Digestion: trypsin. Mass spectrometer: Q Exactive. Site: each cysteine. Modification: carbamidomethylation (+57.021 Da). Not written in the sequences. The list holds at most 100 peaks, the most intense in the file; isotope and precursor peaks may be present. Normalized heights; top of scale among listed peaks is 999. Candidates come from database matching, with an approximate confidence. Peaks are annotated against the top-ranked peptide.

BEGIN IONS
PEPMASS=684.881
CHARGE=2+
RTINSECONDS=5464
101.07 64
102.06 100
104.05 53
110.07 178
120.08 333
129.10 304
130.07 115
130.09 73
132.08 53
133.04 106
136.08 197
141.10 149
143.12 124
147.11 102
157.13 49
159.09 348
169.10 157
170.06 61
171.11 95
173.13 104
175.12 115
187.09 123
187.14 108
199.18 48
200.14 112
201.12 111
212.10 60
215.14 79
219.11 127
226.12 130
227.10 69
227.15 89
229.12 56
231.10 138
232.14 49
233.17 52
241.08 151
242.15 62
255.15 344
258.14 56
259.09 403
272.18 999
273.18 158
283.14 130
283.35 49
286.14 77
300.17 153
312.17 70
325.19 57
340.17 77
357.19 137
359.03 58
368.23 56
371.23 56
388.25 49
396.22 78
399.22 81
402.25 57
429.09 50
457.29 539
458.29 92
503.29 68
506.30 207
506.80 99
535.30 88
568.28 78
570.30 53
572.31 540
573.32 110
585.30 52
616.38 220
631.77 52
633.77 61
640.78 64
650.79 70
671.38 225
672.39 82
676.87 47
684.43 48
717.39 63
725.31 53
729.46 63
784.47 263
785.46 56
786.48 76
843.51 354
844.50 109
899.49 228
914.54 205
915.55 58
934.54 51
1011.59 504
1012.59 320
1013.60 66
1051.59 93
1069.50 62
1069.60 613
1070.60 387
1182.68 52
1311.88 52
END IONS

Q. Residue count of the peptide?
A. A total of 14 residues.

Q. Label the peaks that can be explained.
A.
- y1 +R, 175.12
- y2 +G, 232.14
- y4 +GI, 402.25
- y5 +T, 503.29
- y6 +L, 616.38
- y7 +I, 729.46
- y8 +G, 786.48
- y9 +G, 843.51
- y10 +A, 914.54
- y11 +P, 1011.59
- y11++, 506.30
- b2 +EE, 259.09
- b2-H2O, 241.08
- a1, 102.06
- a2, 231.10
- int. PAG, 226.12
- int. PAGG, 283.14
- int. VPAG, 325.19
- int. PAGGI, 396.22
- y11++ M+1, 506.80
- y9 M+1, 844.50
- y10 M+1, 915.55
- y11 M+1, 1012.59
- y11 M+2, 1013.60

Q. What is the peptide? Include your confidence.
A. EEVPAGGILTGIGR, near certain, 99%

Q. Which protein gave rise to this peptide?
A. Methylcrotonoyl-CoA carboxylase beta chain, mitochondrial (mccc2, A0A8C4H512), residues 113 to 126.

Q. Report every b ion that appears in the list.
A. b2.